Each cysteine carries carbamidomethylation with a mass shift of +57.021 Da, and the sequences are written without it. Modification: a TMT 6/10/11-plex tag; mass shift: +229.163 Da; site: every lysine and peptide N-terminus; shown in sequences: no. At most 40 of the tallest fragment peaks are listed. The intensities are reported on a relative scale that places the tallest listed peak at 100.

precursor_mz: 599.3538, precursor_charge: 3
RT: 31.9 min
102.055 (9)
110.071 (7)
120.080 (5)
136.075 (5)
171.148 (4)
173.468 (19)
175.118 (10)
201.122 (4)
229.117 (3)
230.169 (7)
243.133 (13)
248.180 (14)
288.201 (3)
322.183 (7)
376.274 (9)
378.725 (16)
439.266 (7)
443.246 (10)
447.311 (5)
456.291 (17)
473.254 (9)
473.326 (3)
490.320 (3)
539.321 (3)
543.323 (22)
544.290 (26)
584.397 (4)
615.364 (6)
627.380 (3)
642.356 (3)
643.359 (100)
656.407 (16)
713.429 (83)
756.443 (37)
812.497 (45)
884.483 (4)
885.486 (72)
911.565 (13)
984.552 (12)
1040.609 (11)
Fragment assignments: y1+ +R 175.12, y2+ +L 288.20, y4+ +PA 456.29, y5+ +S 543.32, y6+ +L 656.41, y7+ +G 713.43, y8+ +V 812.50, y9+ +V 911.57, y10+ +E 1040.61, b3+ +GAD 473.25, b4+ +A 544.29, b5+ +V 643.36, b6+ +I 756.44, b7+ +E 885.49, b8+ +V 984.55, y4-NH3+ 439.27, a5+ 615.36, internal LS 201.12, internal EV 229.12, internal IE 243.13, imm. E 102.06, intact tag 230.17
Candidate: GADAVIEVVGLSPALR
Confidence in the match: 0.99
Modifications: only the fixed ones | Theoretical neutral mass: 1795.0406 Da | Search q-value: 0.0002 | Species: Chaetomium thermophilum | Observed mass: 1795.040 Da | Stretches of unproven order: G1-D3, P13-A14

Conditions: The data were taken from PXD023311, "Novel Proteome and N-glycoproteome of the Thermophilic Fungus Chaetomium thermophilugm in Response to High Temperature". Species: Thermochaetoides thermophila. Experimental condition: strain: CGMCC 3.17990; material: mycelium; medium: CCM medium; time: 3 days growth; temperature: 30, 50 and 55 °C mixed in one TMT set; fraction: 10. Enzyme used for proteolysis: trypsin. Instrument: Q Exactive Plus, HCD.